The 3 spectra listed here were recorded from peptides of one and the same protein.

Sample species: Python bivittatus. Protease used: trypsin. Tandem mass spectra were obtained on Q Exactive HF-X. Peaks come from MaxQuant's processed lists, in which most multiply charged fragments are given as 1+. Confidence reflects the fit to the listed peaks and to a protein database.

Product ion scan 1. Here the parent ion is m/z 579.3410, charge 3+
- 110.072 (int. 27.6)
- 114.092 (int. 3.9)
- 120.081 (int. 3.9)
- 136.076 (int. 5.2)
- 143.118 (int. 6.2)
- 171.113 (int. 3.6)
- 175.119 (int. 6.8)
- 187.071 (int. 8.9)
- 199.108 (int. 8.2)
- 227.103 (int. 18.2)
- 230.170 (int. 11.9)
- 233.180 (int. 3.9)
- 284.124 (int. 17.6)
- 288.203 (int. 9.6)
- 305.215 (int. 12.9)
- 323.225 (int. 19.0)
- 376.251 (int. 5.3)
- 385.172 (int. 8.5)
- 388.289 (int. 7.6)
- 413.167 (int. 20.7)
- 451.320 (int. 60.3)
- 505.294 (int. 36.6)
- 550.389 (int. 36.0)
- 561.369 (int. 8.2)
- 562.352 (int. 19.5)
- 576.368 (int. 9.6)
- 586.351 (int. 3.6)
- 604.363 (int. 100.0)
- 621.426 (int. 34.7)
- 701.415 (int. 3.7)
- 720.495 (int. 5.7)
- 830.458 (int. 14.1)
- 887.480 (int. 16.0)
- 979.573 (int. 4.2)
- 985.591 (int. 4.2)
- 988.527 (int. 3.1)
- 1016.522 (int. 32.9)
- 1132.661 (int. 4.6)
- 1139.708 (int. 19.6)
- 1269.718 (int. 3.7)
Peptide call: (+304.21)-AEVPEGEVAVK(+304.21)
Chance of being right: 99%
Identified fragments: y1 451.320 | y2 550.389 | y3 621.426 | y4 720.495 | y8 1132.661 | b1 376.251 | b2 505.294 | b3 604.363 | b4 701.415 | b5 830.458 | b6 887.480 | b7 1016.522 | b3-H2O 586.351 | a3 576.368 | a7 988.527 | int. VA-CO 143.118 | int. VA 171.113 | int. EG 187.071 | int. PE-CO 199.108 | int. PE 227.103 | int. PEG 284.124 | int. PEGE 413.167 | whole tag 305.215

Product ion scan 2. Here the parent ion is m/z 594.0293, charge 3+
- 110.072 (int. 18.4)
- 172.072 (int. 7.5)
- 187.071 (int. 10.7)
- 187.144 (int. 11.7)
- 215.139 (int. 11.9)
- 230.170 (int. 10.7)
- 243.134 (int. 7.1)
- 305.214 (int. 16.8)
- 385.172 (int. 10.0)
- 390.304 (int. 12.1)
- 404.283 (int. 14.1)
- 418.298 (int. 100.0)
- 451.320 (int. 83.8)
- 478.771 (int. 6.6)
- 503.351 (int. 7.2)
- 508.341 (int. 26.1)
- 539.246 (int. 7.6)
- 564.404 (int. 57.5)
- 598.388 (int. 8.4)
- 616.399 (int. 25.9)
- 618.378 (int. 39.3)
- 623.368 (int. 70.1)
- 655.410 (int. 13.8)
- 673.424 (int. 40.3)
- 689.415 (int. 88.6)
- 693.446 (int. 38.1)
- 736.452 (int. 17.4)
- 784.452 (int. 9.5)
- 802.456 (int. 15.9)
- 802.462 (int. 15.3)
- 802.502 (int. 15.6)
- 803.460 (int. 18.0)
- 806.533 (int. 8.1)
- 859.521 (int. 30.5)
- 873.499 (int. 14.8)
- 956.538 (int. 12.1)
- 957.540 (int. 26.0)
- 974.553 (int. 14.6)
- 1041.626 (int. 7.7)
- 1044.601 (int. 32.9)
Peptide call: (+304.21)-IPTGEATLELK(+304.21)
Chance of being right: 99%
Identified fragments: y1 451.320 | y2 564.404 | y3 693.446 | y4 806.533 | b1 418.298 | b3 616.399 | b4 673.424 | b5 802.462 | b6 873.499 | b7 974.553 | b3-H2O 598.388 | b4-H2O 655.410 | b5-H2O 784.452 | b7-H2O 956.538 | a1 390.304 | int. GE 187.071 | int. TL-CO 187.144 | int. TL 215.139 | int. LE 243.134 | int. PTGE 385.172 | whole tag 305.214

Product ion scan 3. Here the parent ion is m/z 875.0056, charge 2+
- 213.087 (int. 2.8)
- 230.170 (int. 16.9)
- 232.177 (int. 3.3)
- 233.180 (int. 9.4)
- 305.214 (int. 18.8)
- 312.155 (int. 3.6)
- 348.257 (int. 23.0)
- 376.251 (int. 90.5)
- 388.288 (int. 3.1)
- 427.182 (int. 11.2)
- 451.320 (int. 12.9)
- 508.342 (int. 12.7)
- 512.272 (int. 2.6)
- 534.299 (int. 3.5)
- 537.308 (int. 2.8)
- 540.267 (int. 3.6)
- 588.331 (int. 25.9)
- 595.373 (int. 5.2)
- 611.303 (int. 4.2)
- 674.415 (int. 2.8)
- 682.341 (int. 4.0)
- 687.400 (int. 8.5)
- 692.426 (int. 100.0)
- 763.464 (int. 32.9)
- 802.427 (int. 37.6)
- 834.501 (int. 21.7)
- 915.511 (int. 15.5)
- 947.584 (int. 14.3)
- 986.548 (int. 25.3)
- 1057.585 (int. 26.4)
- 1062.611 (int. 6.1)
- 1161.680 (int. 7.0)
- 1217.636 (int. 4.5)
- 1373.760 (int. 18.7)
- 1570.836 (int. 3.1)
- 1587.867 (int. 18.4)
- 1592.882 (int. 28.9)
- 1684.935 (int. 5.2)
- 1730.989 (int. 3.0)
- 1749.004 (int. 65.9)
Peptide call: (+304.21)-APDVDIAAPSGK(+304.21)
Chance of being right: 99%
Identified fragments: y1 451.320 | y2 508.342 | y3 595.373 | y4 692.426 | y5 763.464 | y6 834.501 | y7 947.584 | y8 1062.611 | y9 1161.680 | y11 1373.760 | b1 376.251 | b3 588.331 | b4 687.400 | b5 802.427 | b6 915.511 | b7 986.548 | b8 1057.585 | y4-H2O 674.415 | a1 348.257 | prec 1749.004 | int. PD 213.087 | int. PDV 312.155 | int. PDVD 427.182 | int. PDVDI 540.267 | int. PDVDIA 611.303 | whole tag 305.214

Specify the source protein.
Protein AHNAK2 isoform X1 (AHNAK2, A0A9F5IB33).